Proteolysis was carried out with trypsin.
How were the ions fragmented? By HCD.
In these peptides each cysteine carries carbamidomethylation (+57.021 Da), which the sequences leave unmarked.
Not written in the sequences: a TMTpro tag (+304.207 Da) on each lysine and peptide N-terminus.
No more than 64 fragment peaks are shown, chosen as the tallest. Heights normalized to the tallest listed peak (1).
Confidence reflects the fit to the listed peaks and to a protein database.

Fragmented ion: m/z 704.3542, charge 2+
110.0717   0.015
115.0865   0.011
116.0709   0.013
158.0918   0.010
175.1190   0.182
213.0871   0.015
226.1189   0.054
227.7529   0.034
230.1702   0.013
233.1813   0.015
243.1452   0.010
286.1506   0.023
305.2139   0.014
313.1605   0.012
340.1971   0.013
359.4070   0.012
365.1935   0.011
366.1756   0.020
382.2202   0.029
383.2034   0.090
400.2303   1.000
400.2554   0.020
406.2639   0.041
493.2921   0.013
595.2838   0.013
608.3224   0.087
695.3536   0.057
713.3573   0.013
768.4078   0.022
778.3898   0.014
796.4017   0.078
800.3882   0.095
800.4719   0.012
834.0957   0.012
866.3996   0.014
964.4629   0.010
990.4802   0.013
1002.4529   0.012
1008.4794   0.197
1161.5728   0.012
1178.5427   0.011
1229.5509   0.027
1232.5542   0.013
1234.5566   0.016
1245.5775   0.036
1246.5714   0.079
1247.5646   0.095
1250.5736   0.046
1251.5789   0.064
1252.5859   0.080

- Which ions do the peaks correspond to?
  175.12 (y(1) +R) | 400.23 (y(3) +PQ) | 713.36 (y(6) +TPD) | 800.39 (y(7) +S) | 1002.45 (y(9) +SD) | 406.26 (b(1) +T) | 493.29 (b(2) +S) | 608.32 (b(3) +D) | 695.35 (b(4) +S) | 796.40 (b(5) +T) | 1008.48 (b(7) +PD) | 158.09 (y(1)-17) | 286.15 (y(2)-17) | 382.22 (y(3)-18) | 383.20 (y(3)-17) | 595.28 (y(5)-17) | 778.39 (b(5)-18) | 990.48 (b(7)-18) | 768.41 (a(5)) | 213.09 (int. PD) | 226.12 (int. PQ) | 305.21 (intact tag)

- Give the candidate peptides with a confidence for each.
  TSDSTPDPQR
Confidence: 0.99

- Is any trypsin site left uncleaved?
  None were missed.

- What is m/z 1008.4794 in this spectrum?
  The identity of the m/z 1008.4794 peak is b(7): the first 7 residues (TSDSTPD), charge 1+.